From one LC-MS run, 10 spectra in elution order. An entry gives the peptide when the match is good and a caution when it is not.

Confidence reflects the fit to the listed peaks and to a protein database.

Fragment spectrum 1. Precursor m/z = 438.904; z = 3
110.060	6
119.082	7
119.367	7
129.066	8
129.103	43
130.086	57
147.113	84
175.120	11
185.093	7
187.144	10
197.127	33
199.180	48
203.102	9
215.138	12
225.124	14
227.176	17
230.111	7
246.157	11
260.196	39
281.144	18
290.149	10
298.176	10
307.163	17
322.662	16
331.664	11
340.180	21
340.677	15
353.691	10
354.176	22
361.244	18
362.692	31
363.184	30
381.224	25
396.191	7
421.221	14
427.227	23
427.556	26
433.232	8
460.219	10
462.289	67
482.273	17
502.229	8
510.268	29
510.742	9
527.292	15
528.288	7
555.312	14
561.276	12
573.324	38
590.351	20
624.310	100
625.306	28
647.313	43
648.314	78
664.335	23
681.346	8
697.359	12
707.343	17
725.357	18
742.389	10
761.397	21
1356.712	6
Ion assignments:
129.103: y1-18
130.086: y1-17
147.113: y1
185.093: internal TT-18
187.144: internal TI-28
197.127: a2
203.102: internal TT
215.138: internal TI
225.124: b2
230.111: internal TQ
260.196: y2
354.176: b6-18^2
361.244: y3
363.184: b6^2
381.224: b3
433.232: prec-17^3
462.289: y4
482.273: a4
510.268: b4
573.324: y5-17
590.351: y5
624.310: b5
697.359: a6
707.343: b6-18
725.357: b6
Call: (pyro)-ELRENTQTTIK
Match confidence: 0.70
Neutral mass: 1313.690 Da

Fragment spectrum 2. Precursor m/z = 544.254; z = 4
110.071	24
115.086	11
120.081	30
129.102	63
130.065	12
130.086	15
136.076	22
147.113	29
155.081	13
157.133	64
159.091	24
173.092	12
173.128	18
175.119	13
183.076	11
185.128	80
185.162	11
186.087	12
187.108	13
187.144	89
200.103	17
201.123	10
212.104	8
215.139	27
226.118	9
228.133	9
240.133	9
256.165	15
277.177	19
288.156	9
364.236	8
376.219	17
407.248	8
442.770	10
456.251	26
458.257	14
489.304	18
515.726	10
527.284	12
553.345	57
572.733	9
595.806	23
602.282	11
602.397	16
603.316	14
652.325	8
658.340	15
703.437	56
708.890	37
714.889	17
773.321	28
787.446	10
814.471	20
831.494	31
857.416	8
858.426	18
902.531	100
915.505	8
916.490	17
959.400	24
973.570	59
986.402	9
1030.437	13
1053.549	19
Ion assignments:
110.071: H immonium
129.102: y1-18
130.086: y1-17
136.076: Y immonium
147.113: y1
159.091: W immonium
173.092: a2
183.076: b2-18
515.726: y8^2
773.321: y6
959.400: y7
1030.437: y8
Call: EAQKYPNAELAWCQEEHK
Match confidence: 0.60
Neutral mass: 2172.987 Da

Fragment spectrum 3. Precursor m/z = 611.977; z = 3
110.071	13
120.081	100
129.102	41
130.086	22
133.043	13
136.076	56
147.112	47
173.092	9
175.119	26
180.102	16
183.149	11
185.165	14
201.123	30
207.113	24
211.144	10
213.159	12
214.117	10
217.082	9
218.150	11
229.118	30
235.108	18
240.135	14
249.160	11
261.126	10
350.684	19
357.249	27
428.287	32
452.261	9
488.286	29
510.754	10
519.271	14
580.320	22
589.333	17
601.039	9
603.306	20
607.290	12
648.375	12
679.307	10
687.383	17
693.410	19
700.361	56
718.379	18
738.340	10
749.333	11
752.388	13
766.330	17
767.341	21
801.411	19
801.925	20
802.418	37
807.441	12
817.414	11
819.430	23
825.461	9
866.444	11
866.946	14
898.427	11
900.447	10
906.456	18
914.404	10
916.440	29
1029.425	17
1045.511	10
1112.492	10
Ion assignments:
129.102: y1-18
130.086: y1-17
147.112: y1
173.092: a2
350.684: y6-18^2
357.249: y3
452.261: b4-18
488.286: y4
580.320: b6-18
589.333: y5
693.410: b7-18
700.361: y6-18
718.379: y6
801.411: y7-18
807.441: b8-18
817.414: y15^2
819.430: y7
825.461: b8
906.456: y8
Call: EALRAGLNCSTETMPIK
Match confidence: 0.99
Mods: none
Formula: C76H132N22O26S2
Neutral mass: 1832.909 Da
Residues whose order the peaks leave open: E1-A2, L3-N8, P15-I16

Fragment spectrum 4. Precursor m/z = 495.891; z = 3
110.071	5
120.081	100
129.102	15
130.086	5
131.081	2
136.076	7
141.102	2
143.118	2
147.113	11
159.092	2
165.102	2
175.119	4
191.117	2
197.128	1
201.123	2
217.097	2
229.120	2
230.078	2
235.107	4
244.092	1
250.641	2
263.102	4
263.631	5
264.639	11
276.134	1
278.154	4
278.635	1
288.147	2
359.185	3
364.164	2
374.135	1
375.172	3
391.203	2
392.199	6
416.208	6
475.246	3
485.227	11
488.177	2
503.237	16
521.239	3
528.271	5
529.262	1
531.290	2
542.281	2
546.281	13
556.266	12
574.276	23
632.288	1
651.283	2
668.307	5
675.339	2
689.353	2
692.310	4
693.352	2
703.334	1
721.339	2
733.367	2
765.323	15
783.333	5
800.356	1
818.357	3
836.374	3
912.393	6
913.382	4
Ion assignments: no ion series assigned
Call: not identified
Neutral mass: 1484.651 Da

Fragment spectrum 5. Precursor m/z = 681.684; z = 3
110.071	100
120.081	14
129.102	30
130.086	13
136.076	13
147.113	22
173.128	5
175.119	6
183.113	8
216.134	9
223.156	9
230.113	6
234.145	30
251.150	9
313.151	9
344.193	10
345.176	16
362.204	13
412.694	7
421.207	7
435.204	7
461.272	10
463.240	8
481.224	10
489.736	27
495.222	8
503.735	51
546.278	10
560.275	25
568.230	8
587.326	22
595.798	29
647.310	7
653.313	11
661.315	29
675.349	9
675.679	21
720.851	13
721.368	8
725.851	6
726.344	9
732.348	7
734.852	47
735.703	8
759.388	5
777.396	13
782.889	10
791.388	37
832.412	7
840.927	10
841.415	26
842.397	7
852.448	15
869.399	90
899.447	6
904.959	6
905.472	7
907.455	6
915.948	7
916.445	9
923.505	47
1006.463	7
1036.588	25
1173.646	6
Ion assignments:
110.071: H immonium
120.081: F immonium
129.102: y1-18
130.086: y1-17
147.113: y1
216.134: y2-18
223.156: internal HI-28
234.145: y2
251.150: internal HI
344.193: y3-18
345.176: y3-17
362.204: y3
435.204: b8^2
461.272: y4
463.240: internal IAMF
495.222: b9-17^2
503.735: b9^2
560.275: b10^2
587.326: y10^2
595.798: b11^2
661.315: b12^2
675.349: prec-18^3
675.679: prec-17^3
725.851: b13-18^2
726.344: b13-17^2
732.348: b7
734.852: b13^2
791.388: b14^2
832.412: b15-17^2
840.927: b15^2
869.399: b8
904.959: b16^2
923.505: y8
1006.463: b9
1036.588: y9
1173.646: y10
Call: QGGRGEFHHIAMFLVQSK via the M+1 peak
Match confidence: 0.99
Mods: none
Formula: C91H140N28O24S
Neutral mass: 2042.030 Da (M+1 peak)
Residues whose order the peaks leave open: Q1-F7

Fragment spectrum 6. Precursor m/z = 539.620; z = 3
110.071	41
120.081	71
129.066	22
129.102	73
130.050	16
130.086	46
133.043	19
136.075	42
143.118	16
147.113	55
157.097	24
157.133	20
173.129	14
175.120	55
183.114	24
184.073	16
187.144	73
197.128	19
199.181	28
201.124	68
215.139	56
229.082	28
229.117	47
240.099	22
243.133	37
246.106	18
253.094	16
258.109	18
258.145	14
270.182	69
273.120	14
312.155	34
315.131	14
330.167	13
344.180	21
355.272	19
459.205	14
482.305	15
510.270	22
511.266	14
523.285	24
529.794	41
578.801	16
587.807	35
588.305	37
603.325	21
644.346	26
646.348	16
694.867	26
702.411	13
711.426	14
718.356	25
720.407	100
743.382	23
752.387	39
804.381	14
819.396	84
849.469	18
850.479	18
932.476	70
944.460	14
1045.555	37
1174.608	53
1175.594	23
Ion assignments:
129.102: y1-18
130.086: y1-17
147.113: y1
201.124: a2
229.117: b2
312.155: b3-18
330.167: b3
344.180: internal TIE
459.205: internal DTIE
523.285: y9^2
578.801: y10-18^2
587.807: y10^2
588.305: y10^2 isotope
603.325: y5
644.346: y11^2
694.867: y12^2
718.356: y6
743.382: y13-18^2
752.387: y13^2
819.396: y7
932.476: y8
1045.555: y9
1174.608: y10
Call: IDTIEIITDRQS(fo)GK
Match confidence: 0.85
Mods: formylation on S12
Formula: C68H117N19O26
Neutral mass: 1615.838 Da
Residues whose order the peaks leave open: R10-G13

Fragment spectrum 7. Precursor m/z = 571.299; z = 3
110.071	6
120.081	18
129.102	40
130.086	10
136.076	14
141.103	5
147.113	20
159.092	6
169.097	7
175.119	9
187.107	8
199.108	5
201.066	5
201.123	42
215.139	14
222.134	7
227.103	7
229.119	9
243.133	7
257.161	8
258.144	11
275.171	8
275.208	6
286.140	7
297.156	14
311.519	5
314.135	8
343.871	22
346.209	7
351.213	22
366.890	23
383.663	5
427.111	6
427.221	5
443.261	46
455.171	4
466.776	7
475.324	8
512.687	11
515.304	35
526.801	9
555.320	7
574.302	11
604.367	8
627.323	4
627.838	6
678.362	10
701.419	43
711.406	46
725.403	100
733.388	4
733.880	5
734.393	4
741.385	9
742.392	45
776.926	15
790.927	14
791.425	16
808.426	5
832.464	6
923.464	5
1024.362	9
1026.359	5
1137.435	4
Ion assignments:
110.071: H immonium
159.092: W immonium
175.119: y1
201.123: a2
229.119: b2
258.144: a3
286.140: b3
526.801: y9^2
574.302: b11-18^2
627.838: y10^2
678.362: y11^2
733.388: y13-18^2
733.880: y13-17^2
742.392: y13^2
Call: DLGATW(ox)VVLGHSERR
Match confidence: 0.90
Mods: oxidation on W6
Formula: C74H118N24O23
Neutral mass: 1710.875 Da
Residues whose order the peaks leave open: D1-L2, V7-R14

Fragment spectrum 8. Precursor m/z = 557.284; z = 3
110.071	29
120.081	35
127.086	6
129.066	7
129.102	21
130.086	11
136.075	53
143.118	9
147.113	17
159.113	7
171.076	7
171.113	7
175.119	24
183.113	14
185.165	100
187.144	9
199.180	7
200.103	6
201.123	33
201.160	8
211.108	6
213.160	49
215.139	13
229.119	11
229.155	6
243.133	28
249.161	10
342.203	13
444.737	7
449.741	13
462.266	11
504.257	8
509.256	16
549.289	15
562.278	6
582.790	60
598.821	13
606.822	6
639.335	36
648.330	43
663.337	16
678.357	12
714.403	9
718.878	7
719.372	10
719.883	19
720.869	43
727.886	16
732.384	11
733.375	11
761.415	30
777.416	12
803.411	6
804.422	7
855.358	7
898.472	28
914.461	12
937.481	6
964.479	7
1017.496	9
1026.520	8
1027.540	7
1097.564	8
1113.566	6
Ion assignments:
120.081: F immonium
136.075: Y immonium
175.119: y1
201.123: a2
211.108: b2-18
229.119: b2
444.737: y7^2
504.257: y4
509.256: y8^2
582.790: y9^2
639.335: y10^2
720.869: y11^2
937.481: b7
1017.496: y8
Call: EVYLFERIDSQNR via the M+1 peak
Match confidence: 0.99
Mods: none
Formula: C73H113N21O24
Neutral mass: 1668.830 Da (M+1 peak)
Residues whose order the peaks leave open: E1-V2, I8-D9, S10-N12

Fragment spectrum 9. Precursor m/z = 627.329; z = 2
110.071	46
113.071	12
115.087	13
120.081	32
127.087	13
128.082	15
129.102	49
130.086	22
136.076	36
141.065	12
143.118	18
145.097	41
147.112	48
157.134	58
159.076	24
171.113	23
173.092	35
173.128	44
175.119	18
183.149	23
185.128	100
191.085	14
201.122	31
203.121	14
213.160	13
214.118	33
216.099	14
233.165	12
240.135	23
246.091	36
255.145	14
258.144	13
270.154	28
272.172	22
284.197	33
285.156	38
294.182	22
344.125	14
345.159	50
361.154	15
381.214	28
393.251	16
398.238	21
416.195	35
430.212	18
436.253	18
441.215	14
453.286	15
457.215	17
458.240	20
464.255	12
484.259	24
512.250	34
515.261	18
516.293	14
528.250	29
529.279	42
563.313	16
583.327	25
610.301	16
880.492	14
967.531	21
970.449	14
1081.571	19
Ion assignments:
120.081: F immonium
129.102: y1-18
130.086: y1-17
145.097: a2
147.112: y1
173.092: b2
294.182: y2
393.251: y3
484.259: y8^2
880.492: y7
967.531: y8
1081.571: y9
Call: ATNSSW(ox)VVVFK
Match confidence: 0.70
Neutral mass: 1252.643 Da

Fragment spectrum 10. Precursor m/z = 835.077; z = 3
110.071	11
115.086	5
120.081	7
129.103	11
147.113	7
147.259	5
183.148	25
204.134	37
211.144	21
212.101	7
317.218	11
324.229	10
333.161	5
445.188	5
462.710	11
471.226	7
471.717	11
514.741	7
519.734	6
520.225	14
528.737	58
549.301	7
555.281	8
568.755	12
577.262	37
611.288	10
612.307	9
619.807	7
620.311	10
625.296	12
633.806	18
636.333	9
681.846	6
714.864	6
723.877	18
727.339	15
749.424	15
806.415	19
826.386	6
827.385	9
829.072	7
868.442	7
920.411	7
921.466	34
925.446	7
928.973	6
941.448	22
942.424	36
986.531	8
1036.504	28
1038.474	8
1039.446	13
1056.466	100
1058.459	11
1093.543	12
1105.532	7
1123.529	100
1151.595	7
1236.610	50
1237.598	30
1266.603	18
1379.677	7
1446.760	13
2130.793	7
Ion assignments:
129.103: y1-18
147.113: y1
183.148: internal PL-28
204.134: y2
211.144: internal PL
212.101: internal NP
317.218: y3
324.229: internal PLL
462.710: b9-18^2
471.717: b9^2
519.734: b10-18^2
520.225: b10-17^2
528.737: b10^2
549.301: y5
555.281: b5
568.755: b11-17^2
577.262: b11^2
612.307: b6
625.296: b12-17^2
633.806: b12^2
636.333: y6
681.846: b13-17^2
714.864: y14-18^2
723.877: y14^2
727.339: b7
749.424: y7
829.072: prec-17^3
921.466: y9
942.424: b9
1036.504: y10
1038.474: b10-18
1039.446: b10-17
1056.466: b10
1093.543: y21-17^2
1105.532: y11-18
1123.529: y11
1236.610: y12
1266.603: b12
1379.677: b13
1446.760: y14
Call: DPSRVGDSQNPLLSDGDLSTMIGK via the M+1 peak
Match confidence: 0.99
Mods: none
Formula: C103H172N30O40S
Neutral mass: 2502.209 Da (M+1 peak)
Residues whose order the peaks leave open: D1-V5, S8-Q9, G16-D17, T20-M21

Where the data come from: Species listed for the study: Homo sapiens and Mus musculus. Digestion was done with trypsin. Fragmentation was done with HCD.